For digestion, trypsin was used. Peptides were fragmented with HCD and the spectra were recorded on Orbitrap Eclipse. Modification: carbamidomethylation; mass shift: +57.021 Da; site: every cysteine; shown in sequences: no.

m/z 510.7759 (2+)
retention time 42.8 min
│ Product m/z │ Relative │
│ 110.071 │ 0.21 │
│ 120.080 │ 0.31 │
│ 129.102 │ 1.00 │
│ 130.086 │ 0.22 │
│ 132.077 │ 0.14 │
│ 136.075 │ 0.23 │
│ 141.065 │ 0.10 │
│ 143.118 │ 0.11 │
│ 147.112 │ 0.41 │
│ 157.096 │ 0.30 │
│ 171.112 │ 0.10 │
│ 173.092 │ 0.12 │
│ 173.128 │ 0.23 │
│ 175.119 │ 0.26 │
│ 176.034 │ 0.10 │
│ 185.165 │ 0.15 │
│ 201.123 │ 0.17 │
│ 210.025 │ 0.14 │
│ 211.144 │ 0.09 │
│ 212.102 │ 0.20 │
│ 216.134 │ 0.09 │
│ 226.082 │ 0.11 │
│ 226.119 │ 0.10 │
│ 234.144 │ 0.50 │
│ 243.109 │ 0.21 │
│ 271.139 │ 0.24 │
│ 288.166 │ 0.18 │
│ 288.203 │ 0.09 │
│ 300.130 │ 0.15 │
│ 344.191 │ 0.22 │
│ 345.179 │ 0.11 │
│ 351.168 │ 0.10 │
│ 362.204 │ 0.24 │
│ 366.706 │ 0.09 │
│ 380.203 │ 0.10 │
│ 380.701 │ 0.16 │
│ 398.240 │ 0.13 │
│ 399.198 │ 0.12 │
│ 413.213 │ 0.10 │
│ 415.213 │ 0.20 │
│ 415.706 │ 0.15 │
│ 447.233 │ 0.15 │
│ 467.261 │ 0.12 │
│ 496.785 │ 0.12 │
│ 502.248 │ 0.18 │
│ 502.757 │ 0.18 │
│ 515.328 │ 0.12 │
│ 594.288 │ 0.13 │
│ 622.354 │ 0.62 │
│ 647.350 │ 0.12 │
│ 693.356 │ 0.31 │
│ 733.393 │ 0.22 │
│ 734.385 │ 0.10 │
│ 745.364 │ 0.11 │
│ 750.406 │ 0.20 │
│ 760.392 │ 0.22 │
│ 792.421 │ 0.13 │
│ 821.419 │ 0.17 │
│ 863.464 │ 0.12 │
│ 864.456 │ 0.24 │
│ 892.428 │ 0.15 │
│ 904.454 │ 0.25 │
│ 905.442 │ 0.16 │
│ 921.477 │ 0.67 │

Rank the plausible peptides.
VGNQIFQSK
Match confidence: 0.99

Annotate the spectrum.
120.080 is immonium F, 129.102 is a2, 130.086 is y1-NH3, 147.112 is y1, 157.096 is b2, 216.134 is y2-H2O, 234.144 is y2, 243.109 is int. NQ, 271.139 is b3, 300.130 is int. GNQ, 344.191 is y3-H2O, 345.179 is y3-NH3, 362.204 is y3, 366.706 is y6-H2O 2+, 399.198 is b4, 413.213 is int. GNQI, 622.354 is y5, 750.406 is y6, 864.456 is y7, 904.454 is y8-NH3, 921.477 is y8
Likely interfering peptide: GTAVVNGEFK (2+, m/z 511.27): 594.288 is y5, 693.356 is y6, 792.421 is y7, 863.464 is y8